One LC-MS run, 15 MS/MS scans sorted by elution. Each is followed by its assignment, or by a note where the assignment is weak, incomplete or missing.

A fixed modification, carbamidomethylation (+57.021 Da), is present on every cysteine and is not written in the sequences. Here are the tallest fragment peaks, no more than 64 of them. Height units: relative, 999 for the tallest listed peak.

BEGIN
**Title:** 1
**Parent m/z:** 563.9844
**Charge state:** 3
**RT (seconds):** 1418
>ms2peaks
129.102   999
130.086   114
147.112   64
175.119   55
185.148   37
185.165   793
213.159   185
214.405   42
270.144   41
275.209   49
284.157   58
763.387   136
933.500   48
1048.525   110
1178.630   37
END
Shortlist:
#1 IVSTLKDGISSENAKK (confidence 0.45)
#2 IVSTIKDGISSENAKK (confidence 0.45)
Assignments for the first candidate: 129.10 is y1-H2O | 130.09 is y1-NH3 | 147.11 is y1 | 185.17 is a2 | 213.16 is b2 | 275.21 is y2 | 763.39 is y7 | 933.50 is y9 | 1048.53 is y10

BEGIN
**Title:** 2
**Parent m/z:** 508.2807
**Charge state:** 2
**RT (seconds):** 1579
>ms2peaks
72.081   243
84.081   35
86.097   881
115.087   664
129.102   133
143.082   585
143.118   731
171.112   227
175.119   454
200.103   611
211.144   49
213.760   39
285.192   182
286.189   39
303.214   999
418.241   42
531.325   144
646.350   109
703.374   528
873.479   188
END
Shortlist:
#1 AAGLGDLDKR (confidence 0.99)
Explained intensity: 91%
Assignments: 84.08 is imm K-NH3 | 86.10 is imm L/I | 115.09 is a2 | 143.08 is b2 | 143.12 is GL-CO internal | 171.11 is GL internal | 175.12 is y1 | 200.10 is b3 | 286.19 is y2-NH3 | 303.21 is y2 | 418.24 is y3 | 531.33 is y4 | 646.35 is y5 | 703.37 is y6 | 873.48 is y8

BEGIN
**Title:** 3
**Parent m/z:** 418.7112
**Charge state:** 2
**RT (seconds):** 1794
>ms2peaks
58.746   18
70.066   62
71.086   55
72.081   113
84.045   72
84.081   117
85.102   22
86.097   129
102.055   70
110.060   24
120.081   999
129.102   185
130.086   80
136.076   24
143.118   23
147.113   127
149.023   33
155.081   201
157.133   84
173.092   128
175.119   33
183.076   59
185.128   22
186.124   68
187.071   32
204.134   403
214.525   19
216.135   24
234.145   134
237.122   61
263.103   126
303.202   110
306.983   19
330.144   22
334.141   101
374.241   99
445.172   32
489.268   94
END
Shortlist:
#1 EAFDAVGK (confidence 0.99)
Explained intensity: 75%
Assignments: 72.08 is imm V | 84.05 is imm E-H2O | 84.08 is imm K-NH3 | 102.06 is a1 | 120.08 is imm F | 129.10 is y1-H2O | 130.09 is y1-NH3 | 147.11 is y1 | 173.09 is a2 | 183.08 is b2-H2O | 186.12 is y2-H2O | 187.07 is DA internal | 204.13 is y2 | 263.10 is FD internal | 303.20 is y3 | 330.14 is b3-H2O | 334.14 is AFD internal | 374.24 is y4 | 445.17 is b4-H2O | 489.27 is y5

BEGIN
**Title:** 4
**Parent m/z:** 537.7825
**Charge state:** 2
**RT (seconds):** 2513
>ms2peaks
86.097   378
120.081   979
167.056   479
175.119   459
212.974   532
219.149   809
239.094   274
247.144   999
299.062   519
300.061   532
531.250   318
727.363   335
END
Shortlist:
#1 FVTPVSPGDR (confidence 0.90)
Explained intensity: 59%
Assignments: 120.08 is imm F | 175.12 is y1 | 219.15 is a2 | 247.14 is b2 | 531.25 is y5 | 727.36 is y7

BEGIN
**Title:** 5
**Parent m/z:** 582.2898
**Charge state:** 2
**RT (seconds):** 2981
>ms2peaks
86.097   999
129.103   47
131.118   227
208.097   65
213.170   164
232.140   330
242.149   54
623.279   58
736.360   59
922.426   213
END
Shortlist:
#1 IQGEIEFDGR (confidence 0.90)
Explained intensity: 77%
Assignments: 86.10 is imm L/I | 232.14 is y2 | 242.15 is b2 | 623.28 is y5 | 736.36 is y6 | 922.43 is y8

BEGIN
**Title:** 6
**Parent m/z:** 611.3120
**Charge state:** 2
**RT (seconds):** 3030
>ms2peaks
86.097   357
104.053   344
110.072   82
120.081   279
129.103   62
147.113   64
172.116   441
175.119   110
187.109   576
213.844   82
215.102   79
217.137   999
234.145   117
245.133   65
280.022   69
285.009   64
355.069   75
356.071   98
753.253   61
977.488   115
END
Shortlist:
#1 MINSGSLDGLSK (confidence 0.90)
Explained intensity: 51%
Assignments: 86.10 is imm L/I | 104.05 is imm M | 129.10 is y1-H2O | 147.11 is y1 | 217.14 is a2 | 234.15 is y2 | 245.13 is b2 | 977.49 is y10

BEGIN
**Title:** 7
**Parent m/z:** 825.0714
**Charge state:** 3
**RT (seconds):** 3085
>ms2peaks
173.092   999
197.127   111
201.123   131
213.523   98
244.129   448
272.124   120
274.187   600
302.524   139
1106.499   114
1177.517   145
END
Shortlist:
#1 TAAAEVETPVVEVAGHEGAEHDVR (confidence 0.60)
Assignments: 173.09 is b2 | 197.13 is PV internal | 244.13 is b3 | 272.12 is AAE internal | 274.19 is y2 | 1106.50 is y10

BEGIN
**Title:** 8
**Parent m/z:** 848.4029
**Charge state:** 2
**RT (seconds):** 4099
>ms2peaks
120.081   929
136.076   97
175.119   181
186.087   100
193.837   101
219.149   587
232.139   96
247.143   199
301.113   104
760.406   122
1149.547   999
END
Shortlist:
#1 VFGQDPYENSDVLGR (confidence 0.90)
Explained intensity: 94%
Assignments: 120.08 is imm F | 136.08 is imm Y | 175.12 is y1 | 186.09 is GQ internal | 219.15 is a2 | 232.14 is y2 | 247.14 is b2 | 301.11 is GQD internal | 1149.55 is y10

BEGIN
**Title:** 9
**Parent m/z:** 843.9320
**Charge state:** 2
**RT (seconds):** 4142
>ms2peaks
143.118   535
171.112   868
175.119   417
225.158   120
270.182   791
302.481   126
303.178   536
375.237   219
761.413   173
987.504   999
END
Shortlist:
#1 AVVVESDPETLGDSLR (confidence 0.90)
Explained intensity: 84%
Assignments: 143.12 is a2 | 171.11 is b2 | 175.12 is y1 | 270.18 is b3 | 375.24 is y3 | 761.41 is y7 | 987.50 is y9

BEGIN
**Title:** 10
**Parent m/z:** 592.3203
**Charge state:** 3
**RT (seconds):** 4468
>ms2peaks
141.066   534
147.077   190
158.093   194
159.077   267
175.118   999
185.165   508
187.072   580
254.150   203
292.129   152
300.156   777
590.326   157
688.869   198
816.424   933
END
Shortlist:
#1 ADIVGSFLRPEAVSSAR (confidence 0.90)
Explained intensity: 75%
Assignments: 158.09 is y1-NH3 | 159.08 is a2 | 175.12 is y1 | 187.07 is b2 | 292.13 is GSF internal | 300.16 is b3 | 590.33 is y6 | 688.87 is y13^2 | 816.42 is y8

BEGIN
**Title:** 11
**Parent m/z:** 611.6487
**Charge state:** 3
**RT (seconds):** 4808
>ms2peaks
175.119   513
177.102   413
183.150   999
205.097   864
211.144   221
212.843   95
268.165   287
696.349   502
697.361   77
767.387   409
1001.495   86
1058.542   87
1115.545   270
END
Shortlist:
#1 FGVPLGFGGPHAGYMAVR (confidence 0.90)
Explained intensity: 95%
Assignments: 175.12 is y1 | 177.10 is a2 | 183.15 is PL-CO internal | 205.10 is b2 | 211.14 is PL internal | 268.17 is PLG internal | 696.35 is y6 | 767.39 is y7 | 1001.50 is y9 | 1115.55 is y11

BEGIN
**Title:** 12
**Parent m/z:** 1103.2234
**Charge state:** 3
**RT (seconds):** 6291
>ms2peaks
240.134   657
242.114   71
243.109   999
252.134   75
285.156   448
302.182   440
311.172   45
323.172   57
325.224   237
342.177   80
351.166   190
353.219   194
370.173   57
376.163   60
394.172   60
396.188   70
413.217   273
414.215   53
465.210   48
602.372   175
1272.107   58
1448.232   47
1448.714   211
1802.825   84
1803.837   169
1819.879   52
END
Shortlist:
#1 AVNQPAAIFQSFTIPESFAHFSGEEGTLRR (confidence 0.60)
Assignments: 240.13 is PAA internal | 285.16 is b3 | 342.18 is VNQ internal | 353.22 is PAAI internal | 396.19 is b4-NH3 | 413.22 is b4 | 602.37 is y5 | 1272.11 is y22^2 | 1448.23 is y26^2 | 1802.83 is y16-NH3 | 1803.84 is y16-NH3 M+1 | 1819.88 is y16

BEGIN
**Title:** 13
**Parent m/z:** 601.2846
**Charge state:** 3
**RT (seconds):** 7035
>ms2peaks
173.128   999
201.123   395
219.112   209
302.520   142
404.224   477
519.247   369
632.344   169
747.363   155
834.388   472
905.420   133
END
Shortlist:
#1 SLEAFAMFASDLDAASR (confidence 0.90)
Explained intensity: 96%
Assignments: 173.13 is a2 | 201.12 is b2 | 219.11 is AF internal | 404.22 is y4 | 519.25 is y5 | 632.34 is y6 | 747.36 is y7 | 834.39 is y8 | 905.42 is y9

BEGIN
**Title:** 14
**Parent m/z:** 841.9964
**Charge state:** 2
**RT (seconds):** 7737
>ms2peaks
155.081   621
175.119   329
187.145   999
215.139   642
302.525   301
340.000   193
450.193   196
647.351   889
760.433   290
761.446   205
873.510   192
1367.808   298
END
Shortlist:
#1 TLTPGLNLLIPFIDR (confidence 0.90)
Explained intensity: 83%
Assignments: 155.08 is PG internal | 175.12 is y1 | 187.15 is a2 | 215.14 is b2 | 647.35 is y5 | 760.43 is y6 | 873.51 is y7 | 1367.81 is y12

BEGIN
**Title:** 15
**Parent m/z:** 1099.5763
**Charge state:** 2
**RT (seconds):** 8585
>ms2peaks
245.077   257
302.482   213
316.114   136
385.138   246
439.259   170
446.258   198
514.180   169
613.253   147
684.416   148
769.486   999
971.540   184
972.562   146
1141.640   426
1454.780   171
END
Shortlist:
#1 ESADEVLEALGISDPLLDLAK (confidence 0.60)
Assignments: 245.08 is DE internal | 316.11 is ADE internal | 385.14 is b4-H2O | 446.26 is y4 | 514.18 is b5-H2O | 613.25 is b6-H2O | 769.49 is y7 | 971.54 is y9 | 1141.64 is y11

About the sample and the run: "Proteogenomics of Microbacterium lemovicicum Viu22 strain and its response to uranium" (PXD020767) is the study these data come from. Material from Microbacterium sp. LEw-1055 was analysed. Shotgun proteomics of the bacterium Microbacterium lemovicicum Viu22 exposed to 10 µM uranyl nitrate versus an untreated control, sampled at 30 min, 4 h and 24 h. Proteins were identified against a database derived from the strain's complete genome. The sample: strain: Viu22. Protein digestion was performed with trypsin. Instrument: Q Exactive HF.